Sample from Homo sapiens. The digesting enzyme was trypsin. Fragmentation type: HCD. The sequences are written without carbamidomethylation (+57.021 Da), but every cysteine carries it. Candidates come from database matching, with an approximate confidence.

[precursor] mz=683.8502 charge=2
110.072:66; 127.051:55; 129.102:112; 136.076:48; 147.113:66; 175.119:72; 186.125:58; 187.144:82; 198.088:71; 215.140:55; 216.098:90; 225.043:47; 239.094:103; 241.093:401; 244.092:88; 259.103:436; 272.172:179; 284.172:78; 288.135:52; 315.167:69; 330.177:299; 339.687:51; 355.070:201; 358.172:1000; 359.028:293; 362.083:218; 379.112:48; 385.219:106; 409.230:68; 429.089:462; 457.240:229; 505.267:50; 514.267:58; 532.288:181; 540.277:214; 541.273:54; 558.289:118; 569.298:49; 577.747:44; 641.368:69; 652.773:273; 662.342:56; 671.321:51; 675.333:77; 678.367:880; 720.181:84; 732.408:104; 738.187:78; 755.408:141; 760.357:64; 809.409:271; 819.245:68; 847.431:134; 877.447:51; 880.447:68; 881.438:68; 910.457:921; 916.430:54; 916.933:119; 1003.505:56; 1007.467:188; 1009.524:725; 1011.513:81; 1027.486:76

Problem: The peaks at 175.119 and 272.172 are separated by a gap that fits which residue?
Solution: Peak-to-peak difference 97.053; matches proline (P), residue mass 97.053.

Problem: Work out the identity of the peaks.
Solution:
m/z 358.172: b3
m/z 910.457: y8
m/z 678.367: y6
m/z 1009.524: y9
m/z 259.103: b2
m/z 241.093: b2-H2O
m/z 330.177: a3
m/z 809.409: y7
m/z 457.240: b4
m/z 540.277: b5-H2O
m/z 272.172: y2
m/z 558.289: b5
m/z 675.333: parent-NH3++
m/z 175.119: y1
m/z 409.230: y3
m/z 110.072: immonium H
m/z 339.687: y6++
m/z 671.321: b6-H2O
m/z 505.267: y9++

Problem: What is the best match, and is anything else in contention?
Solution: (carb)-TNVVTMPTAHPR, 0.99

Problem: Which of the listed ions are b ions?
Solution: b2, b3, b4 and b5.

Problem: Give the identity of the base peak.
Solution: For m/z 358.172, the assignment is b3: the first 3 residues (TNV), charge 1+.

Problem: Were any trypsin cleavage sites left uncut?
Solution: No, none.